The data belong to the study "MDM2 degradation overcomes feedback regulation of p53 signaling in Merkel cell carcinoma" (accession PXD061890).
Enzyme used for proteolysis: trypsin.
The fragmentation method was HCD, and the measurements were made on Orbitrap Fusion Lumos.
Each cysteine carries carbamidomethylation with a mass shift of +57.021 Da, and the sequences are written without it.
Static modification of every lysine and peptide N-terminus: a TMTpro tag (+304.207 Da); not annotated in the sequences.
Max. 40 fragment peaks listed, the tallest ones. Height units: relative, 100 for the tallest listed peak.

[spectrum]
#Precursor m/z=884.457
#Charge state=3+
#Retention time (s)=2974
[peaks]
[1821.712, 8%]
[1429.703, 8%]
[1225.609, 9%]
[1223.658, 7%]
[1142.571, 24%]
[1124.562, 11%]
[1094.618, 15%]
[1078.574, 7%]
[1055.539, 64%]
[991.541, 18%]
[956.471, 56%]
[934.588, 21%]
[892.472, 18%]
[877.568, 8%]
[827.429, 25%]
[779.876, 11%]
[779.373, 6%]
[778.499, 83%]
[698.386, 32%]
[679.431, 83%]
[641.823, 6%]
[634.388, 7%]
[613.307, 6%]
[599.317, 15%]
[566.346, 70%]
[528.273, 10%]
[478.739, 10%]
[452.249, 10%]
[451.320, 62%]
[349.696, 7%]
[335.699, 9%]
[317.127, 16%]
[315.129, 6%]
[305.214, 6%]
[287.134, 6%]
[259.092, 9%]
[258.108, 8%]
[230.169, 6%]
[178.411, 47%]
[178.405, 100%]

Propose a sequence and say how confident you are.
M[Oxidation]FVEEVSTGQECGVVLDK
Reliability: 99%

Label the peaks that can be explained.
internal QE = 258.108; internal EE = 259.092; internal TGQ = 287.134; cleaved tag = 305.214; internal GQE = 315.129; internal CGV = 317.127; y1 = 451.320; b1 = 452.249; y2 = 566.346; b2 = 599.317; b3-CH4SO = 634.388; y3 = 679.431; b3 = 698.386; y4 = 778.499; b4 = 827.429; y5 = 877.568; b5-CH4SO = 892.472; y6 = 934.588; b5 = 956.471; b6-CH4SO = 991.541; b6 = 1055.539; b7-CH4SO = 1078.574; y7 = 1094.618; b7-H2O = 1124.562; b7 = 1142.571; y8 = 1223.658; b8-H2O = 1225.609

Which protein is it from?
Alanine--tRNA ligase, cytoplasmic (AARS1, P49588), residues 514 to 531.

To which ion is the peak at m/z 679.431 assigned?
m/z 679.431 is due to y3, that is, the last 3 residues (LDK), charge 1+.

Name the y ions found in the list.
y1, y2, y3, y4, y5, y6, y7 and y8.

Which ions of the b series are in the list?
b1, b2, b3, b4, b5, b6 and b7.